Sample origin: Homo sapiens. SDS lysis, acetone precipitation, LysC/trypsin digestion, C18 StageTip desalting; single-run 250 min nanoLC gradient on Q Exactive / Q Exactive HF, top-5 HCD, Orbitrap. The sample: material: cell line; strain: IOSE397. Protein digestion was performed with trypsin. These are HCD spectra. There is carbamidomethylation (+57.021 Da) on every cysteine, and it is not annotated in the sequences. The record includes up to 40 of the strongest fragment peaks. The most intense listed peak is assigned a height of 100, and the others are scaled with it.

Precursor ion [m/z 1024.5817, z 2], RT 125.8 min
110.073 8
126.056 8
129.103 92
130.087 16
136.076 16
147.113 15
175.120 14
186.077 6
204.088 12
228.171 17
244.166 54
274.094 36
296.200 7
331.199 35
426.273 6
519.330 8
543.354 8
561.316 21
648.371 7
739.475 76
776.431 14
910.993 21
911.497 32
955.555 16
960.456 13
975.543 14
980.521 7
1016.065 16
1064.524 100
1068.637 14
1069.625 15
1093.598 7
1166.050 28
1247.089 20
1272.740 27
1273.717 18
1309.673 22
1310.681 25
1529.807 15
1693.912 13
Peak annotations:
y1+: 147.113
y2+: 244.166
y3+: 331.199
y5+: 543.354
y7+: 739.475
y9+: 955.555
y10+: 1068.637
y12+: 1272.740
y14+: 1529.807
y16++: 910.993
b2+: 228.171
b4+: 519.330
b5+: 648.371
b6+: 776.431
b8+: 980.521
b9+: 1093.598
b11+: 1309.673
y1-H2O+: 129.103
y1-NH3+: 130.087
y4-H2O+: 426.273
p-NH3++: 1016.065
internal PVV: 296.200
immonium Y: 136.076
y16++ iso1: 911.497
b11+ iso1: 1310.681
Possible peptides:
  VKKYEQGFITDPVVLSPK (prob. 0.99)
Molecular formula: C96H154N22O27 | Explained intensity: 64% | Cleavages seen: 11 of 17 | Source protein: Inosine-5'-monophosphate dehydrogenase 2 (IMPDH2, P12268) | Position in protein: 107-124 | Protein's organism: Homo sapiens | Order taken from the database: V1-K2, K3-Y4, G7-F8, T10-D11, P12-V13, V14-L15